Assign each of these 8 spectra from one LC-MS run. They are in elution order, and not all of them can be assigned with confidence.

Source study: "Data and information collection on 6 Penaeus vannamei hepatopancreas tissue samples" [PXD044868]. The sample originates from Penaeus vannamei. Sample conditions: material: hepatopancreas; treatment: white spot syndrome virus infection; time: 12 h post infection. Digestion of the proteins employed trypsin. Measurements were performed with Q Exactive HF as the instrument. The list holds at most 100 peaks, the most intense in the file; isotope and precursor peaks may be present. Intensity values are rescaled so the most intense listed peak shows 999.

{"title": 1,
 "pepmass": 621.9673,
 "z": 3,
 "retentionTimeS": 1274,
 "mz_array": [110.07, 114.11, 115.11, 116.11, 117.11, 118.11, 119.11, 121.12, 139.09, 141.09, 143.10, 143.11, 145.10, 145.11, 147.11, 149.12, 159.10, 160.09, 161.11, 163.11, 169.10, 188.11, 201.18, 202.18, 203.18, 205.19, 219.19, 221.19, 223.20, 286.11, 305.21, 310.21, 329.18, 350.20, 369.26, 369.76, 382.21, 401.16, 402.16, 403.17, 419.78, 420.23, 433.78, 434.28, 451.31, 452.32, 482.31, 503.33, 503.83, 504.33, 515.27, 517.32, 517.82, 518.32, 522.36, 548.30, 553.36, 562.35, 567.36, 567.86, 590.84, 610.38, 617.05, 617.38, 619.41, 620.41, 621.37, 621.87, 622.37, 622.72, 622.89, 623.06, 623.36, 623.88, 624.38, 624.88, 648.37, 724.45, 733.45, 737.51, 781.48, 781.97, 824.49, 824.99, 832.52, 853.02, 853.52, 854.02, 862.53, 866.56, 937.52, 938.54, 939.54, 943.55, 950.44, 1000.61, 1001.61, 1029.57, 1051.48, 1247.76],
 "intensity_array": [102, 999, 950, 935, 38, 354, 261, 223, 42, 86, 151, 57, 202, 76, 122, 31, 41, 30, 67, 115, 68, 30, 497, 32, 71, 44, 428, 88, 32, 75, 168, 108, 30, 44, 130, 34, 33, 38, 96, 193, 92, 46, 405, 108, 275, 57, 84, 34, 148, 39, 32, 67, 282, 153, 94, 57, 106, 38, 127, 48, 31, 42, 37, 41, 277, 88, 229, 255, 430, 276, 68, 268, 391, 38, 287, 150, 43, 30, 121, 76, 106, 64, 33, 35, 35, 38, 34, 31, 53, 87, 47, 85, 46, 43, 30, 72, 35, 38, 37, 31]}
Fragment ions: no assignments
Proposed peptides: unidentified

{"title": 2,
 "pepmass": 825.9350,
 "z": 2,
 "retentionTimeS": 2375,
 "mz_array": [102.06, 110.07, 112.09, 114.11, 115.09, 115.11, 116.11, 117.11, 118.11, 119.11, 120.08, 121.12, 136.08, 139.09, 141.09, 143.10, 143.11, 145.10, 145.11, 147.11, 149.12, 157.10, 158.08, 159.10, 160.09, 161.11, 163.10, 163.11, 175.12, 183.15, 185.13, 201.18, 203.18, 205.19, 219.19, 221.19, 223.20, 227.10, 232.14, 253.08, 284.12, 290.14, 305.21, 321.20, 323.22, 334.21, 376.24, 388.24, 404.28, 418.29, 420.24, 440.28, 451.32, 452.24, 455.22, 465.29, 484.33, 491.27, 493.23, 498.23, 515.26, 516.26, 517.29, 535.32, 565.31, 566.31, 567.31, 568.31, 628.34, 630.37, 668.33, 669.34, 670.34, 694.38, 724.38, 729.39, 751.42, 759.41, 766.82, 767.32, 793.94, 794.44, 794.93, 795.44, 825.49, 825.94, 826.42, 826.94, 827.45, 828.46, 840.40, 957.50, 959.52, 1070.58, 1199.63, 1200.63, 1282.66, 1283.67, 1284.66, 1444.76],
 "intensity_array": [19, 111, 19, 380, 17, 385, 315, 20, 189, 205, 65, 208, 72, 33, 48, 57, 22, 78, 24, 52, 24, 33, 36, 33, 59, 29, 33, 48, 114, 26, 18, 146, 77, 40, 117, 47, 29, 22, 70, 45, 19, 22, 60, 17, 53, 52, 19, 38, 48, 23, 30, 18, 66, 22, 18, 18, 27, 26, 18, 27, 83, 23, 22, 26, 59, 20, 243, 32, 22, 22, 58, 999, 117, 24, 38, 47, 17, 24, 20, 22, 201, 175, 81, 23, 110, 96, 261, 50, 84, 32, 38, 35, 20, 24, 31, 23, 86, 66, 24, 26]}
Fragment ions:
102.06 immonium E
112.09 immonium R-NH3
114.11 reporter
115.11 reporter
116.11 reporter
117.11 reporter
118.11 reporter
119.11 reporter
121.12 reporter
175.12 y1
232.14 y2
452.24 b1
498.23 y5-NH3
515.26 y5
516.26 y5 13C
628.34 y6
694.38 b3
729.39 y7
759.41 b4-CH4SO
793.94 prec-CH4SO 2+
794.44 prec-CH4SO 2+ 13C
794.93 prec-CH4SO 2+ 13C2
795.44 prec-CH4SO 2+ 13C3
825.94 prec 2+
957.50 y9
1070.58 y10
1199.63 y11
1200.63 y11 13C
Proposed peptides:
1. (+304.21)-M(+15.99)ELEVTLPGEGR 90%
Bonds covered: 8 of 11 | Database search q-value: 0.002

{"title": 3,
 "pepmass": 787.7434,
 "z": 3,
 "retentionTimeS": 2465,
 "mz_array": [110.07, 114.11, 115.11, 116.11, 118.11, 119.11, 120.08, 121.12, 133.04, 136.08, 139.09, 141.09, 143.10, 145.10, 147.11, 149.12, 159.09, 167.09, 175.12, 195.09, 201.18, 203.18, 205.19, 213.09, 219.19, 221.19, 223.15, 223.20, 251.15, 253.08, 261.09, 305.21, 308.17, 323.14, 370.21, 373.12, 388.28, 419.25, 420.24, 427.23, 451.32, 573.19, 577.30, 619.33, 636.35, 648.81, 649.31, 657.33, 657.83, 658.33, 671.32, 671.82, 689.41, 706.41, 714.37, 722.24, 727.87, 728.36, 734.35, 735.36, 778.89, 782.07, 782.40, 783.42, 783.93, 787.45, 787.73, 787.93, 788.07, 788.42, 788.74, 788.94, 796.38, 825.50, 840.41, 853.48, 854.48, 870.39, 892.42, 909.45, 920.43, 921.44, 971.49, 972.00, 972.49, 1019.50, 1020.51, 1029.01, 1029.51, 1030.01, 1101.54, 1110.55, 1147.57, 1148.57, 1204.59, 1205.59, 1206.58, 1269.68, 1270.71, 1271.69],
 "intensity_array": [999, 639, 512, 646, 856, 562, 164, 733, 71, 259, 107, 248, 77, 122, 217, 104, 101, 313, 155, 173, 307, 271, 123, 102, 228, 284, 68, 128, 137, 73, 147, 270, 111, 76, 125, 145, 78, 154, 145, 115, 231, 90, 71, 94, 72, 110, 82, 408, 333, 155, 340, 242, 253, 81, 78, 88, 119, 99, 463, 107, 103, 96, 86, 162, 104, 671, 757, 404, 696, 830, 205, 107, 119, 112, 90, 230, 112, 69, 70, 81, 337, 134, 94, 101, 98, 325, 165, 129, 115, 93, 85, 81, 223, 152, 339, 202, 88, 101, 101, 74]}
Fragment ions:
114.11 reporter
115.11 reporter
116.11 reporter
118.11 reporter
119.11 reporter
121.12 reporter
175.12 y1
420.24 b1
577.30 y10 2+
636.35 y5-NH3
782.07 prec-NH3 3+
782.40 prec-NH3 3+ 13C
783.42 y14 2+
783.93 y14 2+ 13C
796.38 b4
892.42 b5-NH3
909.45 b5
971.49 y17 2+
972.00 y17 2+ 13C
972.49 y17 2+ 13C2
Proposed peptides:
1. (+304.21)-DNFDLLGEATAEQPRPQR 70%

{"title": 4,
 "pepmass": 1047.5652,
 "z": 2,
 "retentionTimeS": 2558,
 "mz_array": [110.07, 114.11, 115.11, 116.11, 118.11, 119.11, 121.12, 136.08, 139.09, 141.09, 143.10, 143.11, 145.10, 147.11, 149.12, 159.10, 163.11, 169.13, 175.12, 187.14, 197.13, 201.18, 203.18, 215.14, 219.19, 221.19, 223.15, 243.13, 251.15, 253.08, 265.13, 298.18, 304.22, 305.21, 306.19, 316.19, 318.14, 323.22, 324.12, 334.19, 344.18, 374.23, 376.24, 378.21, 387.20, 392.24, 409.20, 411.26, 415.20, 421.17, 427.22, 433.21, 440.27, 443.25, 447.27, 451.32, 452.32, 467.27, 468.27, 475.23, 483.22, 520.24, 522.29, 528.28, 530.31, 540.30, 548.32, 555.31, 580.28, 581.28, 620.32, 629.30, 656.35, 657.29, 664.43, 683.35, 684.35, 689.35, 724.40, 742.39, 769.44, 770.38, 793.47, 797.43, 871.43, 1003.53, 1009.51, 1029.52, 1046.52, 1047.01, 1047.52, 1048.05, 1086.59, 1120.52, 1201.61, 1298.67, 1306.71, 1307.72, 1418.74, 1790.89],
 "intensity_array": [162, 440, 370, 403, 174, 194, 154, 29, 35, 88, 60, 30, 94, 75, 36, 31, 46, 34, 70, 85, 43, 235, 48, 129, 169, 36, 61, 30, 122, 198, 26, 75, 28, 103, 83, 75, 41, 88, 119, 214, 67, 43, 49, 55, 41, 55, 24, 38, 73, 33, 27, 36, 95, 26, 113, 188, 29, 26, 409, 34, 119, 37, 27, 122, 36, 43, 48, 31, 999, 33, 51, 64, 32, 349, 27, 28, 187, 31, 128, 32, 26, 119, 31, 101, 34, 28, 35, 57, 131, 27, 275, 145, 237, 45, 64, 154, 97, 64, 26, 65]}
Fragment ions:
114.11 reporter
115.11 reporter
116.11 reporter
118.11 reporter
119.11 reporter
121.12 reporter
136.08 immonium Y
175.12 y1
392.24 b1
475.23 y4
555.31 b2
689.35 y6
1086.59 y10
1201.61 y11
1298.67 y12
Proposed peptides:
1. (+304.21)-SYQLPDGQVITIGNER 85%
Bonds covered: 8 of 15 | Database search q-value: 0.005

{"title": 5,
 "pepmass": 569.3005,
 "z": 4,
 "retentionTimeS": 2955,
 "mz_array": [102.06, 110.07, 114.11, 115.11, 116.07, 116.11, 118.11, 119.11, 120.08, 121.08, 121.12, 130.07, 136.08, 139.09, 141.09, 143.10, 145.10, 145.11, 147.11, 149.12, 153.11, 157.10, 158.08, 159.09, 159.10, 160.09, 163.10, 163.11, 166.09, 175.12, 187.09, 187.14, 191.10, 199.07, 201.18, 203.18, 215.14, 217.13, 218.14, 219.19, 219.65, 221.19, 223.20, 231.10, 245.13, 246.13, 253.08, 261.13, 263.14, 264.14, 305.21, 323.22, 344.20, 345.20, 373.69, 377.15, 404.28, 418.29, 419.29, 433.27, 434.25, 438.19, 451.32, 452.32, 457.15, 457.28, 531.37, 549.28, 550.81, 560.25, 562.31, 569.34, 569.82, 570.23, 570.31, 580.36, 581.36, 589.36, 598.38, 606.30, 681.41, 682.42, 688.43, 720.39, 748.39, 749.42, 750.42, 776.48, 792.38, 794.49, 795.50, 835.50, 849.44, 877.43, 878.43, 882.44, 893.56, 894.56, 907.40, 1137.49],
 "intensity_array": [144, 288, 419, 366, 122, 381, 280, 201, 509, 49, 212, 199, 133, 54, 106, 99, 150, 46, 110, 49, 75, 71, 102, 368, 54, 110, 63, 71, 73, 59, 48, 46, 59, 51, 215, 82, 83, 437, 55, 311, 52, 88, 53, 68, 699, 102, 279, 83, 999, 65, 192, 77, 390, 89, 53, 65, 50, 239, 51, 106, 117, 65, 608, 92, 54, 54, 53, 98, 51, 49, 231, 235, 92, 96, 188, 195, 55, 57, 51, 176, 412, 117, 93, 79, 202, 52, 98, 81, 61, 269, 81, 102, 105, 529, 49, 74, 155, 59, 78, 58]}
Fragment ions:
102.06 immonium E
114.11 reporter
115.11 reporter
116.11 reporter
118.11 reporter
119.11 reporter
121.12 reporter
159.09 immonium W
344.20 int. PFV
345.20 int. PFV 13C
434.25 b1
451.32 y1
452.32 y1 13C
457.28 int. PFVL
549.28 b2
580.36 y2
581.36 y2 13C
606.30 b3
681.41 y3
776.48 y4-H2O
792.38 b4
794.49 y4
795.50 y4 13C
893.56 y5
894.56 y5 13C
907.40 b5
1137.49 b7
Proposed peptides:
1. (+304.21)-EDGWDTEPFVLTEK(+304.21) 99%
Bonds covered: 11 of 13 | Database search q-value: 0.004

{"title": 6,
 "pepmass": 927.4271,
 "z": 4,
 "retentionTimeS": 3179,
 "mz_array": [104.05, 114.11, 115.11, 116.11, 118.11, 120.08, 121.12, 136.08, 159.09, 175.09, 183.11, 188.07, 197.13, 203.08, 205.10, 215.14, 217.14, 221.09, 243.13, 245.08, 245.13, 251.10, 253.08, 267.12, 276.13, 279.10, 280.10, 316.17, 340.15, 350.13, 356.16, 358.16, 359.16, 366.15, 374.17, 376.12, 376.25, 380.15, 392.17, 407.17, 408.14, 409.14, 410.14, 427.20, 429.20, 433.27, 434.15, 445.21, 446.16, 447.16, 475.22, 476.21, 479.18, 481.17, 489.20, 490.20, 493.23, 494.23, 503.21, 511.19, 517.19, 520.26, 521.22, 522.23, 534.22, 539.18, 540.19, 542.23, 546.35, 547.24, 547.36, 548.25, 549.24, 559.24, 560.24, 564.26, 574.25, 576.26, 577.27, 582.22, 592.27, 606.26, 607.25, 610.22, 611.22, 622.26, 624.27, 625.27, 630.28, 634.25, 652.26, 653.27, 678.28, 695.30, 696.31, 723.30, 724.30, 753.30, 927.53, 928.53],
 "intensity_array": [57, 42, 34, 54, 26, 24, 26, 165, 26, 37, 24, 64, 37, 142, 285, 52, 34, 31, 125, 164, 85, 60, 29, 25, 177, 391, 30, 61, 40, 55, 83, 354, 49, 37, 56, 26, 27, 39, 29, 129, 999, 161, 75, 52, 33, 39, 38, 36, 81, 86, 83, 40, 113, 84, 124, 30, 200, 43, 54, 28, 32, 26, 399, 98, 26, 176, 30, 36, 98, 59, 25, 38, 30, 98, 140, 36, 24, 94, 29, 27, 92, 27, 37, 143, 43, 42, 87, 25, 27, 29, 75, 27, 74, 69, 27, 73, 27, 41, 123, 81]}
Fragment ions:
104.05 immonium M
114.11 reporter
115.11 reporter
116.11 reporter
118.11 reporter
121.12 reporter
136.08 immonium Y
376.25 b1
392.17 y3
433.27 b2
503.21 y4-H2O
542.23 y9 2+
546.35 b3
547.36 b3 13C
606.26 y11 2+
622.26 y5
753.30 y6
Proposed peptides:
1. (+304.21)-AGLPC(+57.02)QDMEFVQFHPTGIYGAGC(+57.02)LMTEGC(+57.02)R 55%

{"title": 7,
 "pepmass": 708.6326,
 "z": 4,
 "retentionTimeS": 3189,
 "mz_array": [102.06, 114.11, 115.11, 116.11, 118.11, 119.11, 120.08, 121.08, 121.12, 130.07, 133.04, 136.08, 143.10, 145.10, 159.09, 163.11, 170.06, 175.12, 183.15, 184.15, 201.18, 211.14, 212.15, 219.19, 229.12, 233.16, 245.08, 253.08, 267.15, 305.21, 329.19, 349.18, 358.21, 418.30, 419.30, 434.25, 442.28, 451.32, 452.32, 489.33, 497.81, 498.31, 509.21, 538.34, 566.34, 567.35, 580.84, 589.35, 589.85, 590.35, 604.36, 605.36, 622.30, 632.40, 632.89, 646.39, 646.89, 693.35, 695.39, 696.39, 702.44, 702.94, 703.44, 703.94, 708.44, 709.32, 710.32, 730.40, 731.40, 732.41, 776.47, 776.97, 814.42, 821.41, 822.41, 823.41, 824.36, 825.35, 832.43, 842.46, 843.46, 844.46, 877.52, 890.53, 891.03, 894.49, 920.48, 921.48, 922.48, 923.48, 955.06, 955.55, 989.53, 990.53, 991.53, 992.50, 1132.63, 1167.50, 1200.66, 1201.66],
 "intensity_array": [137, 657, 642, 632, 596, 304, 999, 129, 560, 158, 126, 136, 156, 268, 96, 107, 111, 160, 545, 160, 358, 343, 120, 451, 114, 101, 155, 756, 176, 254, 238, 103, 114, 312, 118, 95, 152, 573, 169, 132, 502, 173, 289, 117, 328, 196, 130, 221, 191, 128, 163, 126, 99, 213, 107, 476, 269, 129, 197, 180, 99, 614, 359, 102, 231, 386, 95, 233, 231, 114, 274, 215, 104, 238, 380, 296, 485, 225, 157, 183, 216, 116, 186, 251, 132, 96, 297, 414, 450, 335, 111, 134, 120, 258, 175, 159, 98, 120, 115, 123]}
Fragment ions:
102.06 immonium E
114.11 reporter
115.11 reporter
116.11 reporter
118.11 reporter
119.11 reporter
121.12 reporter
133.04 immonium C(cam)
175.12 y1
349.18 y3
434.25 b1
497.81 b3 2+
498.31 b3 2+ 13C
509.21 y4
580.84 b5-H2O 2+
622.30 y5
646.39 b6 2+
646.89 b6 2+ 13C
702.94 b7 2+
703.44 b7 2+ 13C
703.94 b7 2+ 13C2
776.47 b8 2+
776.97 b8 2+ 13C
824.36 y7
890.53 b10 2+
891.03 b10 2+ 13C
955.06 b11 2+
955.55 b11 2+ 13C
1167.50 y10
Proposed peptides:
1. (+304.21)-EQK(+304.21)PSIIFIDEVDSLC(+57.02)SSR 99%
Bonds covered: 13 of 18 | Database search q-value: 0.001
Looks chimeric with: (+304.21)-LADGC(+57.02)VPIFFEDK(+304.21) [z=3] - y1 451.32, b2 489.33, y2 566.34, b3 604.36, y3 695.39, b5 821.41, y4 842.46, b6 920.48, y5 989.53

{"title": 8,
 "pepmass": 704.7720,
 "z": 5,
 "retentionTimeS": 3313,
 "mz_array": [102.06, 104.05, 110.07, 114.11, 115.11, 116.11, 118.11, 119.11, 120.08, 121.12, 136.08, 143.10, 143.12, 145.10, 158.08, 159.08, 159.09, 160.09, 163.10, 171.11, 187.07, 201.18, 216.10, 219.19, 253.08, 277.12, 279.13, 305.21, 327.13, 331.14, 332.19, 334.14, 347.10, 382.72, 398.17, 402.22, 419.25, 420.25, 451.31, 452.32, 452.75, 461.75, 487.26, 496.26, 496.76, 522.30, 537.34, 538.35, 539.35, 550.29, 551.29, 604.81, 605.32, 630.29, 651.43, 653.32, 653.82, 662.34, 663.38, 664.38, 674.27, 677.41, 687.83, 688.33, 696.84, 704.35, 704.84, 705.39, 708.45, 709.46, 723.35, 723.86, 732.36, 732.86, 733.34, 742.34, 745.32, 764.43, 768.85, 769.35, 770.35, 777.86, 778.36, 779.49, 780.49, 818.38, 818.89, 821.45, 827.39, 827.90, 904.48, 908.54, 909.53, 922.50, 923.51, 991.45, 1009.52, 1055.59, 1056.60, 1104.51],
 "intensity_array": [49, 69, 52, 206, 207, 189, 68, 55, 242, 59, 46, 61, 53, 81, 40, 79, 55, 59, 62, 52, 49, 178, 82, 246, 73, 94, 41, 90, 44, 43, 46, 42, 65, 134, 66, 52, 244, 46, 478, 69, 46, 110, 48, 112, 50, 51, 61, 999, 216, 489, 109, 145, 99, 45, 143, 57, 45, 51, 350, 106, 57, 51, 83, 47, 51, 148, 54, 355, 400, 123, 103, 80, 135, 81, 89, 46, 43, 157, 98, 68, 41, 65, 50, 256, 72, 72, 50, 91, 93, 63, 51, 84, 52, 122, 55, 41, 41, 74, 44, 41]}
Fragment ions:
102.06 immonium E
104.05 immonium M
114.11 reporter
115.11 reporter
116.11 reporter
118.11 reporter
119.11 reporter
121.12 reporter
143.12 int. AV-CO
159.08 int. TG
171.11 int. AV
187.07 int. AD
216.10 int. SQ
277.12 int. EF
331.14 int. C(+57.02)AV
334.14 int. GEF
347.10 int. ADC(+57.02)
419.25 b1
420.25 b1 13C
451.31 y1
452.32 y1 13C
522.30 a2
538.35 y2
539.35 y2 13C
550.29 b2
551.29 b2 13C
651.43 y3
663.38 b3
664.38 b3 13C
708.45 y4
709.46 y4 13C
764.43 b4
779.49 y5
780.49 y5 13C
821.45 b5
904.48 b6-H2O
908.54 y6
922.50 b6
923.51 b6 13C
1009.52 b7
1055.59 y7
1056.60 y7 13C
Proposed peptides:
1. (+304.21)-NMITGTSQADC(+57.02)AVLIVAAGTGEFEAGISK(+304.21) 99%
Bonds covered: 14 of 28 | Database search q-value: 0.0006